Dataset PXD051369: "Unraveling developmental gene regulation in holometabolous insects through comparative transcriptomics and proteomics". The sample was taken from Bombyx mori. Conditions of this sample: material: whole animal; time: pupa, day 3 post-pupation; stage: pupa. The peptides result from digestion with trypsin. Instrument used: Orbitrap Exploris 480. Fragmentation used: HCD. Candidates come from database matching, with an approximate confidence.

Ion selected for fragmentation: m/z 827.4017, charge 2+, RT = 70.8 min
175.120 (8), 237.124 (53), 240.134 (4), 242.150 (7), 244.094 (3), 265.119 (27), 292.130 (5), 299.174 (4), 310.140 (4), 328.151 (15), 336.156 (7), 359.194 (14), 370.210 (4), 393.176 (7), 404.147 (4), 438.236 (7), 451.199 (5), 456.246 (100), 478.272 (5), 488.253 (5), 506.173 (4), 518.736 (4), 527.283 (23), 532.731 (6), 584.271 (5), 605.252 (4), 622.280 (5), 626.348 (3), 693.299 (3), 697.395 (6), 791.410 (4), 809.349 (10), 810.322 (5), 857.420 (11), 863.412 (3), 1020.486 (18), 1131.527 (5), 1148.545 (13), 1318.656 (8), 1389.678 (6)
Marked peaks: y4 at 456.25, a2 at 237.12, b2 at 265.12, y5 at 527.28, y9 at 1020.49, y3 at 359.19, y10 at 1148.55, y8 at 857.42, y12 at 1318.66, LQ internal at 242.15, b4 at 393.18, y4-H2O at 438.24, b3 at 336.16, y13 at 1389.68, y7 at 697.40, QY internal at 292.13, b5-H2O at 488.25, y10-NH3 at 1131.53, AGLQ internal at 370.21, PPD internal at 310.14, GLQ internal at 299.17, y6 at 626.35
Possible identities:
1) TYAGLQYC(cam)AVAPPDK: confident
PTMs: carbamidomethylation on C8
Elemental formula: C74H112N18O23S
Theoretical neutral mass: 1652.7868 Da
Mass error: +1.2 ppm
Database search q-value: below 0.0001
Protein's organism: Bombyx mori
Order taken from the database: T1-Y2, P13-K15